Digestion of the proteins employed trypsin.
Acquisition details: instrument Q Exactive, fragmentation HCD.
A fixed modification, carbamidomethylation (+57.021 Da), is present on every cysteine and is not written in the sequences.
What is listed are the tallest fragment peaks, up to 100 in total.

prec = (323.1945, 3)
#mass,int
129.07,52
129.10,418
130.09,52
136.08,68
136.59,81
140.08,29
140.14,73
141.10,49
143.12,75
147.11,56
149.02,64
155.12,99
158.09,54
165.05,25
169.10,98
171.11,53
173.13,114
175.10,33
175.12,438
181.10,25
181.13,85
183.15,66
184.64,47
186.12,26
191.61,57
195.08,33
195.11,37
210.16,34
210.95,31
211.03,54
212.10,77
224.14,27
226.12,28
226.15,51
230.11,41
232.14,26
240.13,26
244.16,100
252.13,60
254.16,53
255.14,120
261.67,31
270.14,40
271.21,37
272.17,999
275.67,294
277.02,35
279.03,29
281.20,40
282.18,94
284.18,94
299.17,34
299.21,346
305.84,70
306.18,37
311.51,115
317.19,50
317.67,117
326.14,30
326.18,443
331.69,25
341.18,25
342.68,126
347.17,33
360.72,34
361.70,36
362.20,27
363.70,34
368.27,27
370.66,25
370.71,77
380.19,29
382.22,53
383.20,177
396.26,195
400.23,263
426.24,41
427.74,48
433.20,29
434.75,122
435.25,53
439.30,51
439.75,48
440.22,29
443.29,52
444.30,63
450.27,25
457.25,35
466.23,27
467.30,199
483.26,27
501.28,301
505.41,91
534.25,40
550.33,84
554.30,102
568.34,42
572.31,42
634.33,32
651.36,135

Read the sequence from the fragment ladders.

Charge 3+ and m/z 323.1945 put the neutral mass of the precursor at 966.562 Da.

With water plus a proton (19.018) as the starting point, the y ladder from the C-terminus reads:
y1 175.12: +156.10 = R
y2 272.17: +97.05 = P
y3 400.23: +128.06 = Q
y4 501.28: +101.05 = T
y5 572.31: +71.03 = A
Beyond the last y ion, up to the whole peptide (MH+): 395.26 = a stretch that the mass alone does not identify

b ladder, starting at 1.007 for a proton, read from the N-terminus:
b(n) 299.21: +298.20 = a stretch that the mass alone does not identify
b(n) 396.26: +97.05 = P
b(n) 467.30: +71.04 = A
b(n) 568.34: +101.04 = T
From the last b ion to the whole peptide (MH+ - H2O): 381.22 = a stretch that the mass alone does not identify

That gives <298.20>PATQPR; these steps do not settle the rest.

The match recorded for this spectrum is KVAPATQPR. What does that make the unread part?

298.20: KVA, 298.200 by calculation
The whole peptide comes to 966.561 Da, against 966.562 measured.

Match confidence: secure
Marked peaks:
136.59 y(2)++
141.10 b(3)-H2O++
143.12 int VA-CO
158.09 y(1)-NH3
169.10 int AP
171.11 int VA
175.12 y(1)
210.16 b(2)-H2O
212.10 int TQ-H2O
226.12 int QP
230.11 int TQ
240.13 int APA
252.13 int PAT-H2O
254.16 y(2)-H2O
255.14 y(2)-NH3
270.14 int PAT
271.21 a(3)
272.17 y(2)
275.67 b(6)-H2O++
281.20 b(3)-H2O
282.18 b(3)-NH3
299.21 b(3)
317.19 p-H2O+++
326.18 y(6)-H2O++
341.18 int APAT
361.70 y(7)-H2O++
362.20 y(7)-NH3++
368.27 a(4)
370.71 y(7)++
382.22 y(3)-H2O
383.20 y(3)-NH3
396.26 b(4)
400.23 y(3)
439.30 a(5)
450.27 b(5)-NH3
467.30 b(5)
483.26 y(4)-H2O
501.28 y(4)
550.33 b(6)-H2O
554.30 y(5)-H2O
568.34 b(6)
572.31 y(5)
651.36 y(6)-H2O